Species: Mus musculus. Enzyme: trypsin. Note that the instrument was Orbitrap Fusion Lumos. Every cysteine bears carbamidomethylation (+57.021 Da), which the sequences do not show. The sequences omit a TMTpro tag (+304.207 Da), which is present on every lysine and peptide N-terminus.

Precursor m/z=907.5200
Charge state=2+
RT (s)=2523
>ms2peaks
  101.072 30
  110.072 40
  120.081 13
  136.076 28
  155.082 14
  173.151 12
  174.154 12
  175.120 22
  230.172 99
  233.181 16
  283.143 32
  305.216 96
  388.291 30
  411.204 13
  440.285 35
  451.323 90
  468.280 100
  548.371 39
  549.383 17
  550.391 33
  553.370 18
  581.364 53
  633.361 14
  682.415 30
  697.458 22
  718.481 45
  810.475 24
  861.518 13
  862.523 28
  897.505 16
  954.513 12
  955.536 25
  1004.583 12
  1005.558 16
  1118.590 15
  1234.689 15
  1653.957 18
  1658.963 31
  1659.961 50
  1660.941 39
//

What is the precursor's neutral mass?
Computed: 1813.025 Da. Method: (m/z − 1.00728) × 2.

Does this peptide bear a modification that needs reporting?
None to report.

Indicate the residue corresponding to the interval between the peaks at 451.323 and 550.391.
The difference is 99.068, which corresponds to valine (V), residue mass 99.068.

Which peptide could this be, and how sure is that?
YITQSGYFVK (90%)

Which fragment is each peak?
[(101.072, "Q immonium"), (120.081, "F immonium"), (136.076, "Y immonium"), (305.216, "whole tag"), (440.285, "a1"), (451.323, "y1"), (468.280, "b1"), (550.391, "y2"), (553.370, "a2"), (581.364, "b2"), (682.415, "b3"), (697.458, "y3"), (810.475, "b4"), (897.505, "b5"), (954.513, "b6"), (1004.583, "y6")]

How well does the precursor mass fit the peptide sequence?
The theoretical value, m/z 907.5208, yields a relative error of -0.9 ppm.